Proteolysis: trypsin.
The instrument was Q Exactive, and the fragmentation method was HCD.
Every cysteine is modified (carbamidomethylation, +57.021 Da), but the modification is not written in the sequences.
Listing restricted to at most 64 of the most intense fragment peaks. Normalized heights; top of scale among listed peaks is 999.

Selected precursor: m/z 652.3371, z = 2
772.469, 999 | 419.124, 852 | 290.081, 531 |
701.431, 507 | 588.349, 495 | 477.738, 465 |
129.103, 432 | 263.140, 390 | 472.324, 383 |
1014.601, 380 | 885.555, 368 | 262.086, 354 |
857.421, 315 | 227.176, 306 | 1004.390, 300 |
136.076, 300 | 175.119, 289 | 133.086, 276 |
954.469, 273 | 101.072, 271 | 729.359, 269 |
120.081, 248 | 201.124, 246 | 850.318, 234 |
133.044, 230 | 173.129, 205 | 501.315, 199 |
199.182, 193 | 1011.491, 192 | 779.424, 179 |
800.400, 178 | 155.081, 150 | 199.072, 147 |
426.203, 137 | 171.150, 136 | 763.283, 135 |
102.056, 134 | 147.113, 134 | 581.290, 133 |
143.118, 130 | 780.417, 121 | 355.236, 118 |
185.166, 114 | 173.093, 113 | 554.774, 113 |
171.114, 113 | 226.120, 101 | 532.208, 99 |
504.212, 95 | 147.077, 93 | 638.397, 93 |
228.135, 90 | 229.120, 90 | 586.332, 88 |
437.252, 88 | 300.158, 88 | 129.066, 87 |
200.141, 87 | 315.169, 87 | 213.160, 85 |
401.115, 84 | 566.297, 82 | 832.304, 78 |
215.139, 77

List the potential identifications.
CEEIALSGGLVR (99%)

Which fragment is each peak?
| m/z | ion |
|---|---|
| 102.056 | Imm-E |
| 133.044 | a1 |
| 175.119 | y1 |
| 228.135 | internal GGL |
| 262.086 | a2 |
| 290.081 | b2 |
| 315.169 | internal LSGG |
| 401.115 | b3-H2O |
| 419.124 | b3 |
| 501.315 | y5 |
| 504.212 | a4 |
| 532.208 | b4 |
| 588.349 | y6 |
| 701.431 | y7 |
| 772.469 | y8 |
| 885.555 | y9 |
| 1014.601 | y10 |
Probably mixed in: SSDDRSDSPGPGAYEVYR, charge 3, m/z 653.29; its peaks: y3 437.252, y4 566.297, y5 729.359, b7 763.283, y6 800.400, b8 850.318, y7 857.421, y8 954.469, b10 1004.390, y9 1011.491